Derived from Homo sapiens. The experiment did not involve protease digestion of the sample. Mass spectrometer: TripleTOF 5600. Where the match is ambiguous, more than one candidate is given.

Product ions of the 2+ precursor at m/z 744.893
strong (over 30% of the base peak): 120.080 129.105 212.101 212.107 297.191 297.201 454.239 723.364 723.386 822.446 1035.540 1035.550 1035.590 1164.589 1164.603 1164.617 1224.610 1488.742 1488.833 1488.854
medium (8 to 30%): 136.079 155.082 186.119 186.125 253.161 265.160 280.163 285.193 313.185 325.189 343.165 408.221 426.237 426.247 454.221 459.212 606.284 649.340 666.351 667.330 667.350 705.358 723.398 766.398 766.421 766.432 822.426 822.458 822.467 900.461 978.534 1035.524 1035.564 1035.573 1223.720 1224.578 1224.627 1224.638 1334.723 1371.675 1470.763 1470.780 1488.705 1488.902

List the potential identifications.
{"GPGLEGGVVGKSADFV": "99%"}

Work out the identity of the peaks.
666.351 -> y6; 723.364 -> y7; 822.426 -> y8; 978.534 -> y10; 1035.550 -> y11; 1164.589 -> y12; 155.082 -> b2; 212.101 -> b3; 325.189 -> b4; 454.221 -> b5; 667.350 -> b8; 766.398 -> b9; 1224.627 -> b14; 1371.675 -> b15; 705.358 -> y7-H2O; 649.340 -> b8-H2O; 297.191 -> a4; 426.237 -> a5; 285.193 -> int(VGK); 313.185 -> int(GGVV); 120.080 -> immonium F

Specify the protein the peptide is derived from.
Filamin-A (FLNA, P21333), residues 583 to 598.